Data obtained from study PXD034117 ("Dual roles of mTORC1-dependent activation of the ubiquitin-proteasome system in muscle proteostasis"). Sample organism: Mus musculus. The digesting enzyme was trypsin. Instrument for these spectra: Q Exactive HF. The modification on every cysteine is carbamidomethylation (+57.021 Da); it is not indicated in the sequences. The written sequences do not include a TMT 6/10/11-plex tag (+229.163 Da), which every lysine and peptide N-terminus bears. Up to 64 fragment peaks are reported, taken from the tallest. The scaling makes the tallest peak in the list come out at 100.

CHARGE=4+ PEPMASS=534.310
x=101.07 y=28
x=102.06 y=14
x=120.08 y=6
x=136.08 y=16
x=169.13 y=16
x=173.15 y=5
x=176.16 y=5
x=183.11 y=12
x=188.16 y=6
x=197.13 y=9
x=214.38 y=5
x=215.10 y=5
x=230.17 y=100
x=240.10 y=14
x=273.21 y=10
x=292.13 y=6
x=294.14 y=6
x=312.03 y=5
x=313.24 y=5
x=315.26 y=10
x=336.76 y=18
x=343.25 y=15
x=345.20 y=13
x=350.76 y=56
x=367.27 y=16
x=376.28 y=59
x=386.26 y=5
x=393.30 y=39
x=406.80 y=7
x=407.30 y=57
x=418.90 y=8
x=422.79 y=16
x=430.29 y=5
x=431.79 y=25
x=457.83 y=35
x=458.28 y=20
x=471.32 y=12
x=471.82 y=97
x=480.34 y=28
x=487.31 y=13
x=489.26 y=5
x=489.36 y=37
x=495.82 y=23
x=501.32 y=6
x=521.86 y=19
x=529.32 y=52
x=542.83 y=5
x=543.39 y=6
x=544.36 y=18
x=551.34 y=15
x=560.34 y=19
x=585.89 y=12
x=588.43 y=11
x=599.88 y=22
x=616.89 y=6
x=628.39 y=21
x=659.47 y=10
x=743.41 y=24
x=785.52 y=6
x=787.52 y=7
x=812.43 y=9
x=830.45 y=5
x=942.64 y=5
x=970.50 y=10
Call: DLAVDSASPVYQAVIK
Estimated confidence: 99%
PTMs: only the fixed ones
Chemical formula: C91[13C]8H162N20[15N]2O29
Theoretical neutral mass: 2133.2087 Da
Species: Mus musculus
Observed mass: 2133.211 Da
Fragment ions:
| m/z | ion |
|---|---|
| 376.28 | y(1) +K |
| 489.36 | y(2) +I |
| 588.43 | y(3) +V |
| 659.47 | y(4) +A |
| 787.52 | y(5) +Q |
| 345.20 | b(1) +D |
| 458.28 | b(2) +L |
| 529.32 | b(3) +A |
| 628.39 | b(4) +V |
| 743.41 | b(5) +D |
| 830.45 | b(6) +S |
| 812.43 | b(6)-H2O |
| 970.50 | b(8)-H2O |
| 430.29 | a(2) |
| 501.32 | a(3) |
| 101.07 | immonium Q |
| 136.08 | immonium Y |
| 230.17 | tag ion |